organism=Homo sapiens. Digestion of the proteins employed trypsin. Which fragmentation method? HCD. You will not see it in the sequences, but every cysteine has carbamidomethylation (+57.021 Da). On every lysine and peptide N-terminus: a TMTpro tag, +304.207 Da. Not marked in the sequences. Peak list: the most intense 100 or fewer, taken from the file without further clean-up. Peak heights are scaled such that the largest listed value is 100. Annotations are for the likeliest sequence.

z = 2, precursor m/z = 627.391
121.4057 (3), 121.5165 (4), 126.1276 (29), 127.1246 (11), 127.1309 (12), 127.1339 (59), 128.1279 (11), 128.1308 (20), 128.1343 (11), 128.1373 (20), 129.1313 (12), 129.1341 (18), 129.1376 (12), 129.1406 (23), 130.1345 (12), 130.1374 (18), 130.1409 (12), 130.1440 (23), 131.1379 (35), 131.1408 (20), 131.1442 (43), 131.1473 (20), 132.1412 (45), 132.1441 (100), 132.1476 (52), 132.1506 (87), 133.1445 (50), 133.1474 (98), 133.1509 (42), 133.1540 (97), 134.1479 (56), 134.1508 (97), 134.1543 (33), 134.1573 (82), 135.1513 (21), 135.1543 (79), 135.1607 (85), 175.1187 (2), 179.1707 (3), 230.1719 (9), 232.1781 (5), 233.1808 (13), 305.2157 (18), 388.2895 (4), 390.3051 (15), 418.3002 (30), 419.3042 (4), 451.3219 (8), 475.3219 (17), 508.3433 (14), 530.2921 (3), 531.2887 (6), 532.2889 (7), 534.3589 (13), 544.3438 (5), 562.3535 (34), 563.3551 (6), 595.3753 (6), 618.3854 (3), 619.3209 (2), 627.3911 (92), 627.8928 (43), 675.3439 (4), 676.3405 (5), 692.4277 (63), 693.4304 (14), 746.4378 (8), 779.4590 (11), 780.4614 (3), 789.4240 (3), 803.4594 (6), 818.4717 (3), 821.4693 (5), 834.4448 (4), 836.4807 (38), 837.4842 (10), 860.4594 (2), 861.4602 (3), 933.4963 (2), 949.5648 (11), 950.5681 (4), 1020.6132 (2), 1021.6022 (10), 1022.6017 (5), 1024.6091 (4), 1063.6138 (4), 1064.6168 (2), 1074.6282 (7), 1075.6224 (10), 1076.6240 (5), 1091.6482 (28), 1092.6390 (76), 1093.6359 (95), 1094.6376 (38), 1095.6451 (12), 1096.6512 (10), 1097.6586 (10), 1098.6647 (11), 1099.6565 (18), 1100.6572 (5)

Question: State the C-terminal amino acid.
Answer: Lysine (K).

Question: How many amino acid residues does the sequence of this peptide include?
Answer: 7 residues long.

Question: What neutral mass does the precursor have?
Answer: That works out to 1252.767 Da: (m/z − 1.00728) × 2.

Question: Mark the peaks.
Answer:
- y1, 451.3219
- y2, 508.3433
- y3, 595.3753
- y4, 692.4277
- y5, 779.4590
- y6, 836.4807
- b1, 418.3002
- b2, 475.3219
- b3, 562.3535
- b5, 746.4378
- b6, 803.4594
- y6-H2O, 818.4717
- b3-H2O, 544.3438
- a1, 390.3051
- a3, 534.3589
- prec-H2O++, 618.3854
- prec++, 627.3911
- cleaved tag, 305.2157
- reporter ion, 126.1276
- reporter ion, 127.1246
- reporter ion, 127.1309
- reporter ion, 127.1339
- reporter ion, 128.1279
- reporter ion, 128.1308
- reporter ion, 128.1343
- reporter ion, 128.1373
- reporter ion, 129.1313
- reporter ion, 129.1341
- reporter ion, 129.1376
- reporter ion, 129.1406
- reporter ion, 130.1345
- reporter ion, 130.1374
- reporter ion, 130.1409
- reporter ion, 130.1440
- reporter ion, 131.1379
- reporter ion, 131.1408
- reporter ion, 131.1442
- reporter ion, 131.1473
- reporter ion, 132.1412
- reporter ion, 132.1441
- reporter ion, 132.1476
- reporter ion, 132.1506
- reporter ion, 133.1445
- reporter ion, 133.1474
- reporter ion, 133.1509
- reporter ion, 133.1540
- reporter ion, 134.1479
- reporter ion, 134.1508
- reporter ion, 134.1543
- reporter ion, 134.1573
- reporter ion, 135.1513
- reporter ion, 135.1543
- reporter ion, 135.1607
- b1 isotope, 419.3042
- b3 isotope, 563.3551
- prec++ isotope, 627.8928
- y4 isotope, 693.4304
- y5 isotope, 780.4614
- y6 isotope, 837.4842

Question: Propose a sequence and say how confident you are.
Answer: LGSPSGK, confident, 99%

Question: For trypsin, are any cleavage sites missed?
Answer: None.

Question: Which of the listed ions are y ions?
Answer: y1, y2, y3, y4, y5 and y6.

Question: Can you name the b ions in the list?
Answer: b1, b2, b3, b5 and b6.